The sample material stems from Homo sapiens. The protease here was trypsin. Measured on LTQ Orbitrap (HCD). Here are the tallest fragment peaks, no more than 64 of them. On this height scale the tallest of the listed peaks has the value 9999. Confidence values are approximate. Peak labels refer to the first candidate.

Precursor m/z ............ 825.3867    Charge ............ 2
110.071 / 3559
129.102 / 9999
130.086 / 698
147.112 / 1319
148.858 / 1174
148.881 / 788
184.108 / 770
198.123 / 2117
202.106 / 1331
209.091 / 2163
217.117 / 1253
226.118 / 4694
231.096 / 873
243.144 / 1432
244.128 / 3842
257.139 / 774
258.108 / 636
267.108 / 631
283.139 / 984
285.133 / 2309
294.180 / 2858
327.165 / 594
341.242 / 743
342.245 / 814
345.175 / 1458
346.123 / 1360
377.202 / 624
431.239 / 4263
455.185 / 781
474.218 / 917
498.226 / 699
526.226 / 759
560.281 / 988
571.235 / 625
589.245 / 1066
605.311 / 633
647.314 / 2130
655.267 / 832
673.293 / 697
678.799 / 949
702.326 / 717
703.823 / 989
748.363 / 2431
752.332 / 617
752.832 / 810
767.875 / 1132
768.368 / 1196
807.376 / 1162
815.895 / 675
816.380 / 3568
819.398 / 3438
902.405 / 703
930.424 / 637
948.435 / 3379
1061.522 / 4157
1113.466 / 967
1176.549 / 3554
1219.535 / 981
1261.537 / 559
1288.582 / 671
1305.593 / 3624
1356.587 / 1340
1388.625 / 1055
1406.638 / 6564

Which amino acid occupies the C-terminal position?
Lysine (K).

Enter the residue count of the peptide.
The peptide has 14 residues.

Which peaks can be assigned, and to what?
147.11 y1 | 294.18 y2 | 431.24 y3 | 560.28 y4 | 647.31 y5 | 748.36 y6 | 819.40 y7 | 948.44 y8 | 1061.52 y9 | 1176.55 y10 | 1305.59 y11 | 1406.64 y12 | 703.82 y12²⁺ | 767.88 y13²⁺ | 244.13 b2 | 345.18 b3 | 474.22 b4 | 589.25 b5 | 702.33 b6 | 902.41 b8 | 1219.54 b11 | 1356.59 b12 | 678.80 b12²⁺ | 752.33 b13²⁺ | 129.10 y1-H2O | 130.09 y1-NH3 | 930.42 y8-H2O | 1388.63 y12-H2O | 226.12 b2-H2O | 327.17 b3-H2O | 571.24 b5-H2O | 816.38 precursor-H2O²⁺ | 231.10 int. TE | 257.14 int. HF-CO | 267.11 int. EH | 285.13 int. HF | 346.12 int. TED | 455.19 int. TSEH | 110.07 immonium H | 752.83 b13²⁺ iso1

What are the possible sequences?
N(+0.98)KTEDLEATSEHFK (0.99)